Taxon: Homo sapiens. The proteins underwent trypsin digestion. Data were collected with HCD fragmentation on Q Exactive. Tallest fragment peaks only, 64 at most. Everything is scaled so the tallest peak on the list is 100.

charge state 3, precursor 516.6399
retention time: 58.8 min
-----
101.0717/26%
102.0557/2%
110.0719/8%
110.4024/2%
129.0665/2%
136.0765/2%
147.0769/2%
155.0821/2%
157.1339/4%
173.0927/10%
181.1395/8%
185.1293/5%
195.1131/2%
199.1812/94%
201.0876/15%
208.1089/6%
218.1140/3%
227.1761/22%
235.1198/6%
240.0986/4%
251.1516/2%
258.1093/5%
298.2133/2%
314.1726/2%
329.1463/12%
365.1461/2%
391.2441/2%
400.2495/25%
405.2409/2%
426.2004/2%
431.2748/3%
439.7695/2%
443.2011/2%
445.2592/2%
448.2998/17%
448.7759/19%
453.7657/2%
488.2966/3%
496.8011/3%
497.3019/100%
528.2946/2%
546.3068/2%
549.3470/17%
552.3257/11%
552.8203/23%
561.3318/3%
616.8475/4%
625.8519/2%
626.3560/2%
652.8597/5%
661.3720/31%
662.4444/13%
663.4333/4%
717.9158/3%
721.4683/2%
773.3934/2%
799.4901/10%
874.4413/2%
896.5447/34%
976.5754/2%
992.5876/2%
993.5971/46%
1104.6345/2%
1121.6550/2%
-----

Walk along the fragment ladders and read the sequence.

Converting the precursor at m/z 516.6399 (3+) to neutral mass gives 1546.898 Da.

y ions: C-terminus first, starting mass water plus a proton (19.018):
y1 181.1395: +162.1217 = R(+6.02)
y? 448.2998: +267.1603 = a gap of unknown composition
y? 549.3470: +101.0472 = T
y? 799.4901: +250.1431 = a mass that would fit H + L/I
y? 896.5447: +97.0546 = P
y? 993.5971: +97.0524 = P
y? 1121.6550: +128.0579 = Q
Last y ion to whole peptide (MH+): 426.25 = a gap of unknown composition

b series from the N-terminal end, starting value H+ (1.007):
b2 227.1761: +226.1688 = a mass that would fit L/I + L/I
b3 298.2133: +71.0372 = A

Across the two ladders, b 298.2133 to the complement of y 1121.6550: 129.04 = E

So far the sequence reads [226.1688 Da]AEQPP[250.1431 Da]T[267.1603 Da]R[Label:13C(6)], with masses in place of the unread parts.

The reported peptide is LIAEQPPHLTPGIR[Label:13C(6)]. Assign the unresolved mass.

Gap 226.1688 -> LI (226.168)
Gap 250.1431 -> HL (250.143)
Gap 267.1603 -> PGI (267.158)
The peptide's calculated mass is 1546.893 Da.

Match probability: 0.99
Fragment ions: immonium Q 101.0717 | immonium E 102.0557 | immonium H 110.0719 | int. PG 155.0821 | int. IA-CO 157.1339 | int. AE-CO 173.0927 | y1 181.1395 | int. IA 185.1293 | int. PP 195.1131 | a2 199.1812 | int. AE 201.0876 | b2 227.1761 | int. PH 235.1198 | int. EQ-H2O 240.0986 | int. HL 251.1516 | int. EQ 258.1093 | b3 298.2133 | int. IAE 314.1726 | int. AEQ 329.1463 | y7-H2O++ 391.2441 | y7++ 400.2495 | int. AEQP 426.2004 | y4-NH3 431.2748 | y8-H2O++ 439.7695 | int. PPHL 445.2592 | y4 448.2998 | y8++ 448.7759 | y9-H2O++ 488.2966 | y9++ 497.3019 | int. PPHLT 546.3068 | y5 549.3470 | y10-H2O++ 552.3257 | y10-NH3++ 552.8203 | y10++ 561.3318 | y11-H2O++ 616.8475 | y11++ 625.8519 | y11++ M+1 626.3560 | y12-NH3++ 652.8597 | y12++ 661.3720 | y13++ 717.9158 | y7 799.4901 | y8 896.5447 | y9-NH3 976.5754 | y9 993.5971 | y10-NH3 1104.6345 | y10 1121.6550